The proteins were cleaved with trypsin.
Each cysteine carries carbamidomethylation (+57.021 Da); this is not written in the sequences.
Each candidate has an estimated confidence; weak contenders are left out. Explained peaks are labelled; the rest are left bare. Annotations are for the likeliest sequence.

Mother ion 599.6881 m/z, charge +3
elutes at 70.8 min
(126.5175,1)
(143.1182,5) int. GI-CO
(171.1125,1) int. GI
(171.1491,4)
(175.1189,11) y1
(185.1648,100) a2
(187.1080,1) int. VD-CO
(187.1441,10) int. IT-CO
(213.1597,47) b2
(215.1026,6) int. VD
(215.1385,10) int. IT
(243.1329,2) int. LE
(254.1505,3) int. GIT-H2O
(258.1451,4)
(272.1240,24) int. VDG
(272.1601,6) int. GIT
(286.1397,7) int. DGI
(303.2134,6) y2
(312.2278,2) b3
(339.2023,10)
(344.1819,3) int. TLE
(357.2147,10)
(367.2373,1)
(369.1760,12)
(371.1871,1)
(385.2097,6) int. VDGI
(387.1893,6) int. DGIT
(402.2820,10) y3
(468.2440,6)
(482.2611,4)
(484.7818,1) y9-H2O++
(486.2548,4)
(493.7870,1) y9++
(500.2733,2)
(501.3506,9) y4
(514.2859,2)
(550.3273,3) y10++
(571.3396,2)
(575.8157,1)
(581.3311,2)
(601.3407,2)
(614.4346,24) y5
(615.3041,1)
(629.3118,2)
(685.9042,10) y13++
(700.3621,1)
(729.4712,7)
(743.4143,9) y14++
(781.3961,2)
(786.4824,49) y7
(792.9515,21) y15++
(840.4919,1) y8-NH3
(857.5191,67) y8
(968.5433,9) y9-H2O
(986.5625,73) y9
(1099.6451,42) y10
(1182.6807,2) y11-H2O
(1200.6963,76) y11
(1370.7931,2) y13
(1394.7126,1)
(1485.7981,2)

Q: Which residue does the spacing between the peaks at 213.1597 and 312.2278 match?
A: A difference of 99.0681 is observed; it matches valine (V), residue mass 99.0684.

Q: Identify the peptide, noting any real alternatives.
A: LVVDGITLEAGDLVVKR
Reliability: confident, 99%
Other contenders: none in contention

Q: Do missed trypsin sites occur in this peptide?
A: 1 (after K16).

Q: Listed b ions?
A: b2 and b3.

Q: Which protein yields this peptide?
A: Isoleucine--tRNA ligase, cytoplasmic (SMACR_07812, A0A8S8ZH26), residues 930 to 946.